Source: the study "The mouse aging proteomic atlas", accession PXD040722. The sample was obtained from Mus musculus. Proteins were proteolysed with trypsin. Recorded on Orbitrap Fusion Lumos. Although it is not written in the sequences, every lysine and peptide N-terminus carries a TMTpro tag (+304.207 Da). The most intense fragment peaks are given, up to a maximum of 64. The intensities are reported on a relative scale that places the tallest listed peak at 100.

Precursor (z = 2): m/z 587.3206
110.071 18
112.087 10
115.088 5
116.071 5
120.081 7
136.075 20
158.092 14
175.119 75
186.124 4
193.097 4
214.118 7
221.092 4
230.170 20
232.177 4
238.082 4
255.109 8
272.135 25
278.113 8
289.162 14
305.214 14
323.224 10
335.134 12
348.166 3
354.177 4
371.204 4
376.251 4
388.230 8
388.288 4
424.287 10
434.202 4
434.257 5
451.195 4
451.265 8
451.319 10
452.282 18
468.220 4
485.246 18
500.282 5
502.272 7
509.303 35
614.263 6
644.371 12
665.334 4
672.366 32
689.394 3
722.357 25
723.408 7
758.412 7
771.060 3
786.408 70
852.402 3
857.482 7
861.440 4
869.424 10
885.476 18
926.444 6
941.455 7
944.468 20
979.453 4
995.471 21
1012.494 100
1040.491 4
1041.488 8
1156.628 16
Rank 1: FGYNVNR 0.99
Modifications: only the fixed ones
Chemical formula: C47[13C]7H81N13[15N]2O14
Calculated monoisotopic mass: 1172.6263 Da
Error: +0.3 ppm
Intensity explained: 59%
Backbone bonds with an ion: 6 of 6
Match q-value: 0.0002
Organism: Mus musculus
Fragment matches: 175.12 y1, 289.16 y2, 388.23 y3, 502.27 y4, 665.33 y5, 722.36 y6, 452.28 b1, 509.30 b2, 672.37 b3, 786.41 b4, 885.48 b5, 158.09 y1-NH3, 272.14 y2-NH3, 371.20 y3-NH3, 485.25 y4-NH3, 424.29 a1, 644.37 a3, 758.41 a4, 857.48 a5, 186.12 int(NV-CO), 193.10 int(GY-CO), 214.12 int(NV), 221.09 int(GY), 278.11 int(YN), 335.13 int(GYN), 434.20 int(GYNV), 112.09 imm(R-NH3), 120.08 imm(F), 136.08 imm(Y), 305.21 intact tag